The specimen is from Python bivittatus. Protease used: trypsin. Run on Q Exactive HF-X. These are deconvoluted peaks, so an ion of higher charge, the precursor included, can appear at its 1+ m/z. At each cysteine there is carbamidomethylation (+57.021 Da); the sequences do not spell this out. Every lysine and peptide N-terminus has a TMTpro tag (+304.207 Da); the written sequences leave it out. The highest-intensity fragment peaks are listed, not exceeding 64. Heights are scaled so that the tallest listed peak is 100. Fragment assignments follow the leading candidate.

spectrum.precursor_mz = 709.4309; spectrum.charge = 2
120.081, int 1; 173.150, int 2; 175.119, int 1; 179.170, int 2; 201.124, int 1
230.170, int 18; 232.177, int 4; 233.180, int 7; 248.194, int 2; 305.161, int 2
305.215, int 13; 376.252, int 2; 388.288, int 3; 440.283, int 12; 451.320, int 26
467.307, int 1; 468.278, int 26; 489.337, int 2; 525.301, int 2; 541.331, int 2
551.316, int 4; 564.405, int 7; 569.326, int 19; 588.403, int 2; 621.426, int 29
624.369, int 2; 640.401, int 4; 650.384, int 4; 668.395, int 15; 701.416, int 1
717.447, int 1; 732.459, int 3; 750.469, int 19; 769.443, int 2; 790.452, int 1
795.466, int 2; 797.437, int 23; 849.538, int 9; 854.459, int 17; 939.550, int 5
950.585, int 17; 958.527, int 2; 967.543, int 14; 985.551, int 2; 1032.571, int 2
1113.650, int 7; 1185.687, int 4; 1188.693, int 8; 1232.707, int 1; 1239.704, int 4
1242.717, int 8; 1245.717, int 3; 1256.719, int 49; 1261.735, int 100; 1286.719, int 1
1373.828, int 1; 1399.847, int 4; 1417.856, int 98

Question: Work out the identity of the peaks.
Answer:
451.32  y1
564.41  y2
621.43  y3
750.47  y4
849.54  y5
950.59  y6
468.28  b1
569.33  b2
668.40  b3
797.44  b4
854.46  b5
967.54  b6
732.46  y4-H2O
551.32  b2-H2O
650.38  b3-H2O
440.28  a1
541.33  a2
640.40  a3
769.44  a4
939.55  a6
1417.86  precursor
201.12  int TV
305.22  intact tag

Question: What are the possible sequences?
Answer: YTVEGLK, very strong, 99%